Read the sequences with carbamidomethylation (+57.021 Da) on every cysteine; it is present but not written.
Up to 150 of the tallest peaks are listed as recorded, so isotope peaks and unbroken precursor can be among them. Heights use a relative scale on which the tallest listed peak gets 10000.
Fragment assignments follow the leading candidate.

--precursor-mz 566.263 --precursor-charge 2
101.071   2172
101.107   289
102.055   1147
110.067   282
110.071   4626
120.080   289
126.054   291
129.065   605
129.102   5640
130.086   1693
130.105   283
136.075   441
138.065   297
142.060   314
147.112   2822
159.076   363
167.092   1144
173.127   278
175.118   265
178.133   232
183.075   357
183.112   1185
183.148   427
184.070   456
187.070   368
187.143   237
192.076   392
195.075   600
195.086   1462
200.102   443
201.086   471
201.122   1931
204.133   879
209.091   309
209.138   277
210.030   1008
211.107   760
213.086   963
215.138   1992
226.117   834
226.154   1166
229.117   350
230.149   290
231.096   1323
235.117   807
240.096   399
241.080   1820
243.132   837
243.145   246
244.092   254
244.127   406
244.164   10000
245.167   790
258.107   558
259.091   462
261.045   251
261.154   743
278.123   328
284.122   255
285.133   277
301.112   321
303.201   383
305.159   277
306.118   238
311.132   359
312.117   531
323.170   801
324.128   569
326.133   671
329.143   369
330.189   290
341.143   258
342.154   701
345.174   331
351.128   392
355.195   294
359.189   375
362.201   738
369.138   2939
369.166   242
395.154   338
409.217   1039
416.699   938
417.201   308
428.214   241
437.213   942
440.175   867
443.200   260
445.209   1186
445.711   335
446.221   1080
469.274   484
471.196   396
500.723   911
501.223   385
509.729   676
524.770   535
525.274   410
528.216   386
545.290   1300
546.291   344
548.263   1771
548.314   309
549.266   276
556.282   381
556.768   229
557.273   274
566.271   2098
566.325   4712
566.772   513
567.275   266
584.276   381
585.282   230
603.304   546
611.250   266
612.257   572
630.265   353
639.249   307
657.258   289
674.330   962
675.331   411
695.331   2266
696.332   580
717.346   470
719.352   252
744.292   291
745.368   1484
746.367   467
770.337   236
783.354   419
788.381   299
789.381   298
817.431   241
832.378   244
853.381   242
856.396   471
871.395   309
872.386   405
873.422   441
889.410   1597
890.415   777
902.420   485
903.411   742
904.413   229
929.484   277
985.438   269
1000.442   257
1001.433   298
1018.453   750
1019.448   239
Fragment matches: 147.11 = y1 | 244.16 = y2 | 359.19 = y3 | 446.22 = y4 | 545.29 = y5 | 674.33 = y6 | 745.37 = y7 | 873.42 = y8 | 437.21 = y8^2 | 259.09 = b2 | 129.10 = y1-H2O | 130.09 = y1-NH3 | 226.15 = y2-H2O | 428.21 = y4-H2O | 856.40 = y8-NH3 | 985.44 = y9-NH3 | 241.08 = b2-H2O | 369.14 = b3-H2O | 440.18 = b4-H2O | 102.06 = a1 | 231.10 = a2 | 311.13 = int EQA-H2O | 329.14 = int EQA | 101.07 = imm Q | 101.11 = imm K | 130.11 = y1-H2O 13C | 245.17 = y2 13C | 546.29 = y5 13C | 675.33 = y6 13C | 746.37 = y7 13C
Proposed sequence: EEQAEVSDPK (firm)
Modified residues: none | Chemical formula: C46H74N12O21 | Theoretical neutral mass: 1130.5091 Da | Intensity explained: 37% | Bond coverage: 8 of 9 | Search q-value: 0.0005 | Source protein: Myosin heavy chain, striated muscle-like isoform X1 (LOC116299520, A0A6P8IE54) | Protein positions: 367-376 | Measured neutral mass: 1130.511 Da | Order not fixed by the main ion series: none
Likely also present: IEGHFGETNK (2+, m/z 566.28): 243.13 = b2 | 261.15 = y2 | 362.20 = y3 | 548.26 = y5 | 584.28 = b5 | 695.33 = y6 | 770.34 = b7 | 871.40 = b8 | 889.41 = y8 | 1018.45 = y9

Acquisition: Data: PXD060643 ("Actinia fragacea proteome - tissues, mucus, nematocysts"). The material is from Actinia fragacea. Sample details: extract: SDT buffer protein extract, trypsin digest. The digest was prepared with trypsin. Run on Q Exactive HF.